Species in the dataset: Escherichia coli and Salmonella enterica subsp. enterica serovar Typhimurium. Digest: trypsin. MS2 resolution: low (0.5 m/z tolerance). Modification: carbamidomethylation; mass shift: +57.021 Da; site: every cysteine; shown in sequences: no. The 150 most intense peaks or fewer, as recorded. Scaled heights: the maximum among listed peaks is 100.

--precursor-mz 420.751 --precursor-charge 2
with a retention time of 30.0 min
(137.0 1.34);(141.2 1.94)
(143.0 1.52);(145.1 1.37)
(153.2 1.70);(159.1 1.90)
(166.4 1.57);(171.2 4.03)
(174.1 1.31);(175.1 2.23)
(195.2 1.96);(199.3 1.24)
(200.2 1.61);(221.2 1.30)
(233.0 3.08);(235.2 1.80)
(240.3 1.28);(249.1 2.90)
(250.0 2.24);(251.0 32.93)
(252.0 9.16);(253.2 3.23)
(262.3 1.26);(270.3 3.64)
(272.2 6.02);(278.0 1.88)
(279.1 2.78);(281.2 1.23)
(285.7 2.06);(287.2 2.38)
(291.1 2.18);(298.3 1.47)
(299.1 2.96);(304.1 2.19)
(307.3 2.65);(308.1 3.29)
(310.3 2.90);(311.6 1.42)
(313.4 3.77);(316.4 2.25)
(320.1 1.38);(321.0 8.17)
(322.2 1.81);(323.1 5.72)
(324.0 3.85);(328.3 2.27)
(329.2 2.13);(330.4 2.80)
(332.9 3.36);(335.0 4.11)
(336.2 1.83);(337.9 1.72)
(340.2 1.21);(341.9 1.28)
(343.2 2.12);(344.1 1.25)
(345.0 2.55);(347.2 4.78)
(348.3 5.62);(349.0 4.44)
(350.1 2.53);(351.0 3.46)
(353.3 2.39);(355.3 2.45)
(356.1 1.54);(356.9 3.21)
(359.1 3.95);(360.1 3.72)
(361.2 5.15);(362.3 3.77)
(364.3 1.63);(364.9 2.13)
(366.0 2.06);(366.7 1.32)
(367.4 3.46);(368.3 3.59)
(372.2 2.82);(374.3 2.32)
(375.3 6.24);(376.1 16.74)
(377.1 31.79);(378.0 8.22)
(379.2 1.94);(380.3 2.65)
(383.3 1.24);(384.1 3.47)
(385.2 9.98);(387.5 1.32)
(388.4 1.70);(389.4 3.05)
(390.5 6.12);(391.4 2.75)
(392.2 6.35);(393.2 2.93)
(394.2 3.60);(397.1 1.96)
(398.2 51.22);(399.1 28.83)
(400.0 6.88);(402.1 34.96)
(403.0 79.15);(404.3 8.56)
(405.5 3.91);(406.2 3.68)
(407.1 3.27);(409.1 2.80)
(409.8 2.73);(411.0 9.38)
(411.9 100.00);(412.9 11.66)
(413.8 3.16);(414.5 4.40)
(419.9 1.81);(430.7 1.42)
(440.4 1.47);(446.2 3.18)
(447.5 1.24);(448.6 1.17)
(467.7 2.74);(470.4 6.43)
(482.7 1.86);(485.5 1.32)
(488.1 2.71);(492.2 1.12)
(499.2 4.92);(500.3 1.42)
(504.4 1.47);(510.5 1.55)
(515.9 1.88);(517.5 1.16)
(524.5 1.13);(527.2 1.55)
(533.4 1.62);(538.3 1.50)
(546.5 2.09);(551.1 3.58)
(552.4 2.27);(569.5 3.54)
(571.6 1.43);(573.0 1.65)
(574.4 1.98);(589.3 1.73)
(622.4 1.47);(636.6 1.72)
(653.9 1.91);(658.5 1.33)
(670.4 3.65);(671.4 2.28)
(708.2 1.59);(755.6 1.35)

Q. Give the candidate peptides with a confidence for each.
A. (+42.01)-GATILAPR
Assignment confidence: 95%

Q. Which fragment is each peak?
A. 171.2 [b2], 175.1 [y1], 343.2 [y3], 385.2 [b4], 411.9 [p-H2O²⁺], 670.4 [y6]

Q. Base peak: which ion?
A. Peak m/z 411.9 -> p-H2O²⁺: the whole peptide after loss of water.

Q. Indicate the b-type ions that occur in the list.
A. b2 and b4.